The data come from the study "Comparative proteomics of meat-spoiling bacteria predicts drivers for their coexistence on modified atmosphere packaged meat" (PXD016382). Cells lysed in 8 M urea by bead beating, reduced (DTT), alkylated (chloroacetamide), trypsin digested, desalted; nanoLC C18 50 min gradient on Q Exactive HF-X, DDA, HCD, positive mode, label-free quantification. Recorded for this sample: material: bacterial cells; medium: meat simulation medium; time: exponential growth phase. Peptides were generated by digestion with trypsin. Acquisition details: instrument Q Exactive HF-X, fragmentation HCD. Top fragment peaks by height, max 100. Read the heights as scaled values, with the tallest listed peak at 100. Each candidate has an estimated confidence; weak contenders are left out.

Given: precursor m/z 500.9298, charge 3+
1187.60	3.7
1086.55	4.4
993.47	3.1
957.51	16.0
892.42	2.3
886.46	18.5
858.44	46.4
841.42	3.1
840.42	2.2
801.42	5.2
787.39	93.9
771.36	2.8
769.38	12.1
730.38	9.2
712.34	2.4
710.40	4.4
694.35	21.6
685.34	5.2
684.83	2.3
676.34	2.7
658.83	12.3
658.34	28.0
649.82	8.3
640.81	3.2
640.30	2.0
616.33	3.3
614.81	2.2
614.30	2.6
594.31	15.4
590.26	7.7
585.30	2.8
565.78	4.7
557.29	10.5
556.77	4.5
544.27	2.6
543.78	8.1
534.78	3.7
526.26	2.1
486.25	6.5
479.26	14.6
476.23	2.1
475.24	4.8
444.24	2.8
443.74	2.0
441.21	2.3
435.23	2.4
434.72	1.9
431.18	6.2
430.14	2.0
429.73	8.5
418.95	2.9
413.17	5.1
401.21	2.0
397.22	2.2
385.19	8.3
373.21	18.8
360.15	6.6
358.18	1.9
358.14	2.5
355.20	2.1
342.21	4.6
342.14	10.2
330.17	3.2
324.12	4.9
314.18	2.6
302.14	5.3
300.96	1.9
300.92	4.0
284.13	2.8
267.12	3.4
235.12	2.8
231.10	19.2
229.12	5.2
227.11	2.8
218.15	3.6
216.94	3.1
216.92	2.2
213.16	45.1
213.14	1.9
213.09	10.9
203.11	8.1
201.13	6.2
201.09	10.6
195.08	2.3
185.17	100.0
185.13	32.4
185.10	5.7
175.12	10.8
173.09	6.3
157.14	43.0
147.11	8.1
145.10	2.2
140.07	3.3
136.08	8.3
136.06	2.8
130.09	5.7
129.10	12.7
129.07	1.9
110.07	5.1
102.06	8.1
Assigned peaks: 147.11 -> y1 +K; 373.21 -> y3 +PE; 616.33 -> y5 +DK; 730.38 -> y6 +N; 801.42 -> y7 +A; 401.21 -> y7²⁺; 858.44 -> y8 +G; 429.73 -> y8²⁺; 957.51 -> y9 +V; 479.26 -> y9²⁺; 1086.55 -> y10 +E; 543.78 -> y10²⁺; 1187.60 -> y11 +T; 594.31 -> y11²⁺; 658.83 -> y12²⁺ +E; 694.35 -> y13²⁺ +A; 185.13 -> b2 +IA; 314.18 -> b3 +E; 544.27 -> b5 +TE; 129.10 -> y1-H2O; 130.09 -> y1-NH3; 355.20 -> y3-H2O; 841.42 -> y8-NH3; 534.78 -> y10-H2O²⁺; 585.30 -> y11-H2O²⁺; 649.82 -> y12-H2O²⁺; 685.34 -> y13-H2O²⁺; 397.22 -> b4-H2O; 526.26 -> b5-H2O; 157.14 -> a2; 284.13 -> internal AET-H2O; 302.14 -> internal AET; 330.17 -> internal TEV; 342.14 -> internal ETE-H2O; 360.15 -> internal ETE; 102.06 -> immonium E
Sequences that fit:
- IAETEVGANDKPEK - 0.99
Molecular formula: C63H105N17O25 | Monoisotopic mass: 1499.7468 Da | Precursor error: +13.9 ppm | Neutral mass: 1499.768 Da | Stretches of unproven order: D10-K11, P12-E13